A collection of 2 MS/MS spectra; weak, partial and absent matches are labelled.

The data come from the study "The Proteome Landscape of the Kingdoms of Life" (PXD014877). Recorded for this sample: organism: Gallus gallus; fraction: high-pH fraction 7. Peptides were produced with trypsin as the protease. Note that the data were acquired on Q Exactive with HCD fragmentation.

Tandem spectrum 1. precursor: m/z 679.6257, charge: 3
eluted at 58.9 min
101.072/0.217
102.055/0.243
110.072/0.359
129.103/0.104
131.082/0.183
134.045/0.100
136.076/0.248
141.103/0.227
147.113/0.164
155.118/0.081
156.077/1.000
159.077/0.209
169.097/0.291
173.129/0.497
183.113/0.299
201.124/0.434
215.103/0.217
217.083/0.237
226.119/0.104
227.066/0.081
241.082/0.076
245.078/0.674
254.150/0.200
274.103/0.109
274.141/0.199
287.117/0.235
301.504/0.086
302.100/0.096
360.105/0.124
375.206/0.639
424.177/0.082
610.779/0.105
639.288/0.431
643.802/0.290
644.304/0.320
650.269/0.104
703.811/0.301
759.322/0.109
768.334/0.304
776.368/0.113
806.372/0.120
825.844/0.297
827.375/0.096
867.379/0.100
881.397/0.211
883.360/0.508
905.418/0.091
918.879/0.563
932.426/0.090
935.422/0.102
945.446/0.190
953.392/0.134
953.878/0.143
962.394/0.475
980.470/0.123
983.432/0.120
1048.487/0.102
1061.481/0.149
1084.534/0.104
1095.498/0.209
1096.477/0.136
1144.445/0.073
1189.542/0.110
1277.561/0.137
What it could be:
1. LSADDEEGGDIERPEHMH (99%)
Backbone bonds with an ion: 14 of 17
Fragment ions: imm E = 102.055 | imm H = 110.072 | int. SA-CO = 131.082 | y1+ = 156.077 | int. SA = 159.077 | a2+ = 173.129 | b2-H2O+ = 183.113 | b2+ = 201.124 | int. DE-CO = 217.083 | int. DE-H2O = 227.066 | int. DE = 245.078 | b3-H2O+ = 254.150 | int. SAD = 274.103 | y2+ = 287.117 | int. ADD = 302.100 | int. DDE = 360.105 | y3+ = 424.177 | y10++ = 610.779 | y11++ = 639.288 | y5+ = 650.269 | y12++ = 703.811 | y13-H2O++ = 759.322 | y13++ = 768.334 | y6+ = 806.372 | y14++ = 825.844 | y15++ = 883.360 | y16++ = 918.879 | y7+ = 935.422 | y17-H2O++ = 953.392 | y17-NH3++ = 953.878 | y17++ = 962.394 | y11+ = 1277.561

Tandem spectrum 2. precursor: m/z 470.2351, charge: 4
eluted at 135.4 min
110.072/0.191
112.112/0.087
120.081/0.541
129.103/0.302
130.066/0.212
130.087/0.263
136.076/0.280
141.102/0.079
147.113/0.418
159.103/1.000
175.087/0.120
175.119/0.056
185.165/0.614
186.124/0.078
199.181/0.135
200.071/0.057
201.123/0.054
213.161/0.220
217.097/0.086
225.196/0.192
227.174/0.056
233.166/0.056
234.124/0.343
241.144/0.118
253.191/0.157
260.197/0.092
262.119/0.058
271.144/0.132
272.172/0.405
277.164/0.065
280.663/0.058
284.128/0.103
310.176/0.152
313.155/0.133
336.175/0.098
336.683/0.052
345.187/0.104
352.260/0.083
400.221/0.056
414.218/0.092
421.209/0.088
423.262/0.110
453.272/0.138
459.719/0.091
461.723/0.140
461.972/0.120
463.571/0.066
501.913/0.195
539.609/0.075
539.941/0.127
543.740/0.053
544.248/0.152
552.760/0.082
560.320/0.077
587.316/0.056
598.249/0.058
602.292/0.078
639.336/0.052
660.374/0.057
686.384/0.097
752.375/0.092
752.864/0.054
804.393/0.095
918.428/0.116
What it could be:
1. NFLDK(cam)VWNDEHYIK (80%)
2. something unlisted (20%)
Fragment ions: imm H = 110.072 | imm F = 120.081 | y1-H2O+ = 129.103 | y1-NH3+ = 130.087 | imm Y = 136.076 | y1+ = 147.113 | a2+ = 234.124 | y2+ = 260.197 | b2+ = 262.119 | y4++ = 280.663 | y5-H2O++ = 336.175 | y5++ = 345.187 | int. DK(cam)V = 400.221 | y3+ = 423.262 | y7++ = 459.719 | y10+++ = 463.571 | y11+++ = 501.913 | y12+++ = 539.609 | y12+++ 13C = 539.941 | y8-NH3++ = 544.248 | y8++ = 552.760 | y4+ = 560.320 | y9++ = 602.292 | y11++ = 752.375 | y6+ = 804.393 | y7+ = 918.428